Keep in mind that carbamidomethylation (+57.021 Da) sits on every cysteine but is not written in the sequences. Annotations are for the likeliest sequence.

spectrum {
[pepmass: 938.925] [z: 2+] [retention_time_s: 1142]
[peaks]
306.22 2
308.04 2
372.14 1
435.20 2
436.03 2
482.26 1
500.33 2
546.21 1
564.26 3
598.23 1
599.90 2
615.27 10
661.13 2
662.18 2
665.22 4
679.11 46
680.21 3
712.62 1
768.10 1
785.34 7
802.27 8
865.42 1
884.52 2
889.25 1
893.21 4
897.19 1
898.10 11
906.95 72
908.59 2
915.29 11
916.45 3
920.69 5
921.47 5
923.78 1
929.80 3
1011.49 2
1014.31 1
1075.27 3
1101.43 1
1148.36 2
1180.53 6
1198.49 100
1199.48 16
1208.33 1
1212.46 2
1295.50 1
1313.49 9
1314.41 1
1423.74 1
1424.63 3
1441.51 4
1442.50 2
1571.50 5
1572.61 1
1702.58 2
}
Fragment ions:
306.22 → y(2) +MR
435.20 → y(3) +E
665.22 → y(5) +TE
802.27 → y(6) +H
915.29 → y(7) +L
1198.49 → y(10) +PSV
1441.51 → y(12) +QD
308.04 → b(2) +M[Oxidation]C
436.03 → b(3) +K
679.11 → b(5) +QD
1075.27 → b(9)
1212.46 → b(10) +H
1442.50 → b(12) +TE
1571.50 → b(13) +E
1702.58 → b(14) +M
1180.53 → y(10)-H2O
661.13 → b(5)-H2O
1313.49 → y(11) or b(11)
929.80 → prec-H2O++
680.21 → b(5) isotope
916.45 → y(7) isotope
1199.48 → y(10) isotope
1572.61 → b(13) isotope
Peptide call: M[Oxidation]CKQDPSVLHTEEMR - 99%
PTMs: oxidation on M1; Explained intensity: 61%; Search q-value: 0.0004; Precursor neutral mass: 1875.835 Da

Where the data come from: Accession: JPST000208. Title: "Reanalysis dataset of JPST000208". The biological material was derived from Homo sapiens. Recorded for this sample: material: cultured cells; health: colorectal cancer; mixed cell lines: SW480 (non-metastatic) and SW620 (metastatic). Peptides were produced with trypsin as the protease. Instrument: LTQ Orbitrap Velos. The fragment scans are low resolution (about ±0.5 m/z).